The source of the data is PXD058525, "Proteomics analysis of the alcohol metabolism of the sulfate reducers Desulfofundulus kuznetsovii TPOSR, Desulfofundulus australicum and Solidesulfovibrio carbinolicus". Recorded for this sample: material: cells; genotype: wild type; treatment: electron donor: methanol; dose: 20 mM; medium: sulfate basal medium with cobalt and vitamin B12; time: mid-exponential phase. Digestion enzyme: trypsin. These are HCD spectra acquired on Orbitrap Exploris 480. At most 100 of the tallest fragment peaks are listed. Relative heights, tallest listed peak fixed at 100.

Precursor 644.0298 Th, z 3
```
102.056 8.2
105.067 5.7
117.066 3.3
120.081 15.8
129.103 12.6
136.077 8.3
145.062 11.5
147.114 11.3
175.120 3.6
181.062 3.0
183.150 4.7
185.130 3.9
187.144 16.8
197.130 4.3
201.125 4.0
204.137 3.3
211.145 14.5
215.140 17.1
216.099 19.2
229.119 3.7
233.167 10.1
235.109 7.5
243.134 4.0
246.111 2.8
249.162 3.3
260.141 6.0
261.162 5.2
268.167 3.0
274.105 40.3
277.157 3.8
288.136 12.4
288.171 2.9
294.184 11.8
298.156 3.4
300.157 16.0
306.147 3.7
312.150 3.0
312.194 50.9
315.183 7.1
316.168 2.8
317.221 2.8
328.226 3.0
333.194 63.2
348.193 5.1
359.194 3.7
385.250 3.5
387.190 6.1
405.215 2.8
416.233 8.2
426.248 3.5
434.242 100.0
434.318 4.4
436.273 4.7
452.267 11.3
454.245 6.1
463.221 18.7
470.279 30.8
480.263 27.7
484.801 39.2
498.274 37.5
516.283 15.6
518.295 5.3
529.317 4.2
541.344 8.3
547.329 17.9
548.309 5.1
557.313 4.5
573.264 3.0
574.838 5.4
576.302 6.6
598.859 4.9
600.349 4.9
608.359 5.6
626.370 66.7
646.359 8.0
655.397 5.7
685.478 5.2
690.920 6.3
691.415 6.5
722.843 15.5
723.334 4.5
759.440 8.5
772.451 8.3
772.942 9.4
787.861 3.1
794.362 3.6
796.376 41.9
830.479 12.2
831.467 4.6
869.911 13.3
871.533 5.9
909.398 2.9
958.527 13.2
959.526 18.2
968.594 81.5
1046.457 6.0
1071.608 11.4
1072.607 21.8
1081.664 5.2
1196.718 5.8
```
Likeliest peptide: SGEIYALDIPGEGLVIKR 99%
Mods: none; Elemental formula: C87H144N22O27; Backbone bonds with an ion: 11 of 17; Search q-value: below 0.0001
Identified fragments: y1 = 175.12; y6 = 685.48; y8 = 871.53; y8++ = 436.27; y9 = 968.59; y9++ = 484.80; y10++ = 541.34; y11 = 1196.72; y11++ = 598.86; y12++ = 655.40; y13++ = 690.92; y14++ = 772.45; b2 = 145.06; b3 = 274.11; b4 = 387.19; a2 = 117.07; a3 = 246.11; a4 = 359.19; int(IPG) = 268.17; int(GEI) = 300.16; int(IYA) = 348.19; int(GEIY) = 463.22; E immonium = 102.06; Y immonium = 136.08; y13++ 13C = 691.42